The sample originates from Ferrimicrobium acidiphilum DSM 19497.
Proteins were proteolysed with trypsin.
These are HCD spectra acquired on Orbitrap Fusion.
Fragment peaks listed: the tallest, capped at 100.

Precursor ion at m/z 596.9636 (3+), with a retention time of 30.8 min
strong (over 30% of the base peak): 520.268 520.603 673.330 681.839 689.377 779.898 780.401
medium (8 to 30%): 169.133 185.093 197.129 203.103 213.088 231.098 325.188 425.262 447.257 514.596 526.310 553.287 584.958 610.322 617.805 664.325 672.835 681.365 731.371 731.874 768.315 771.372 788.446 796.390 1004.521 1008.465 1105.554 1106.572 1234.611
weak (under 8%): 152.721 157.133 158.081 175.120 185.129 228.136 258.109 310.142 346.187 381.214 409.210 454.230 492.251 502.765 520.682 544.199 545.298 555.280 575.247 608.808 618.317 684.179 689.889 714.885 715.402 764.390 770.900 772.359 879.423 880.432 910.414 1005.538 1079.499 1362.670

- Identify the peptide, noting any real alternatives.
    ETPVQETSEVYTHLR: near certain

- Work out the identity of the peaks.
  520.603,y13(3+) M+1
520.268,y13(3+)
780.401,y13(2+) M+1
681.839,y11(2+)
673.330,y11-NH3(2+)
689.377,y5
779.898,y13(2+)
169.133,int. PV-CO
526.310,y4
672.835,y11-H2O(2+)
788.446,y6
731.874,y12(2+) M+1
325.188,int. PVQ
203.103,a2
197.129,int. PV
425.262,y3
617.805,y10(2+)
213.088,b2-H2O
1004.521,y8
731.371,y12(2+)
553.287,y9(2+)
231.098,b2
1234.611,y10
555.280,b5
1362.670,y11
454.230,int. PVQE
502.765,y8(2+)
608.808,y10-H2O(2+)
310.142,b3-H2O
258.109,int. QE
409.210,b4-H2O
175.120,y1
770.900,y13-H2O(2+)
228.136,int. VQ